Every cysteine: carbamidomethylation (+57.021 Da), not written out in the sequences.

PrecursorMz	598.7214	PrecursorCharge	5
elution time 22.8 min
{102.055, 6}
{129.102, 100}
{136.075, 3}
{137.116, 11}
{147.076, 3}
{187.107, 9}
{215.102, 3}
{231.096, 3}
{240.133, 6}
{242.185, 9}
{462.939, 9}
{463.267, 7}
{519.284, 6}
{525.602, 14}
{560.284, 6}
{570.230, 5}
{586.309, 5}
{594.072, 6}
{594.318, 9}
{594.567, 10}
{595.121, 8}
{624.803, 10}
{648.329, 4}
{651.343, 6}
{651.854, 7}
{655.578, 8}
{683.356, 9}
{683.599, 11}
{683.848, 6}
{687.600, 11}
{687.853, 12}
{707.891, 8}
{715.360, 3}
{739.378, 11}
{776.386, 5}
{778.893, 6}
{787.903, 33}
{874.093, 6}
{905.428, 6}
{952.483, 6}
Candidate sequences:
1. LKKTETQEKNTLPTKETIEQEKRSE selected as M+1 [85%]
2. something else [15%]
Matched intensity: 33%
Bonds covered: 9 of 24
Protein: Thymosin beta-10 (TMSB10, P63313)
Organism: Homo sapiens
Measured neutral mass: 2988.571 Da (M+1 peak)
Residues whose order the peaks leave open: L1-K2, K3-L12, T14-K15, T17-I18, K22-E25
Fragment annotation:
mz,ion
102.055,immonium E
242.185,b2+
519.284,y4+
525.602,y13+++
560.284,y9++
595.121,parent-NH3^5
624.803,y10++
648.329,y5+
707.891,b12++
739.378,y12++
776.386,y6+
778.893,y13-H2O++
787.903,y13++
905.428,y7+

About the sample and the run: Organism: Homo sapiens. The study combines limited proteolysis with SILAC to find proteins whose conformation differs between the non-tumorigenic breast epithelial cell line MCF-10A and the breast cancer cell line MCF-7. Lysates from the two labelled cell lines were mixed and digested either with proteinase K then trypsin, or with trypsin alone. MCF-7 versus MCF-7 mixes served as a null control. Sample details: material: cell lysate; method: SILAC, Q Exactive; silac pair: MCF-10A vs MCF-7. Fragmentation method: HCD.